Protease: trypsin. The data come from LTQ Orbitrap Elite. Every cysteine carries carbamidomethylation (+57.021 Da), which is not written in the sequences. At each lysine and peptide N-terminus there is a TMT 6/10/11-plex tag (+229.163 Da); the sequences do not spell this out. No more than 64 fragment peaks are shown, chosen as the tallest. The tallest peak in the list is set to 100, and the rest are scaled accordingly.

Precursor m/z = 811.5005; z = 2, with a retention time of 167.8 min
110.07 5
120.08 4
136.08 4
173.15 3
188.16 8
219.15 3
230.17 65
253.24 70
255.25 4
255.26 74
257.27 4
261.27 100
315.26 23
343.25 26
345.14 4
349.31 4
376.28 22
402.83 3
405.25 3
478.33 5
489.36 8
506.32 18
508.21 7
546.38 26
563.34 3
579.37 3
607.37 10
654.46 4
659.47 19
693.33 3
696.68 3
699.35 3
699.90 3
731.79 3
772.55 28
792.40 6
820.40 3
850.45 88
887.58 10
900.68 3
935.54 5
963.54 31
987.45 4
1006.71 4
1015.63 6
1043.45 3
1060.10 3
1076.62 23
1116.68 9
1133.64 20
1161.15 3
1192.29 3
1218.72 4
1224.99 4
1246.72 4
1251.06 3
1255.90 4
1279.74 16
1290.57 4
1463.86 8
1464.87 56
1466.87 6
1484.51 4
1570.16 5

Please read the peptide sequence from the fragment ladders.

Since the precursor at m/z 811.5005 has charge 2+, its neutral mass is 1620.986 Da.

y ladder as read from the C-terminus, with water plus a proton (19.018) as the base:
y1 376.28: +357.26 = K(+229.16)
y2 489.36: +113.08 = L/I
y3 546.38: +57.02 = G
y4 659.47: +113.09 = L/I
y5 772.55: +113.08 = L/I
y6 887.58: +115.03 = D
y7 1015.63: +128.05 = Q
y8 1116.68: +101.05 = T
y9 1279.74: +163.06 = Y
MH+ minus the last y ion: 342.25 = L/I with the terminal +229.16

b ions read from the N-terminal end; the starting point is a proton (1.007):
b1 343.25: +342.24 = L/I with the terminal +229.16
b2 506.32: +163.07 = Y
b3 607.37: +101.05 = T
b5 850.45: +243.08 = a gap (could be D + Q, or E + N, in either order)
b6 963.54: +113.09 = L/I
b7 1076.62: +113.08 = L/I
b8 1133.64: +57.02 = G
b9 1246.72: +113.08 = L/I
From the final b ion to the full peptide (MH+, water subtracted): 357.26 = K(+229.16)

Calculated mass 1620.986 Da; matched peptide LYTQDLLGLK. Caveat: nothing in these steps tells L from I.

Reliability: firm, 99%
What each peak is:
mz,ion
136.08,Imm-Y
230.17,cleaved tag
315.26,a1
343.25,b1
345.14,TQD internal
376.28,y1
478.33,a2
489.36,y2
506.32,b2
508.21,YTQD internal
546.38,y3
579.37,a3
607.37,b3
659.47,y4
772.55,y5
850.45,b5
887.58,y6
935.54,a6
963.54,b6
1015.63,y7
1076.62,b7
1116.68,y8
1133.64,b8
1246.72,b9
1279.74,y9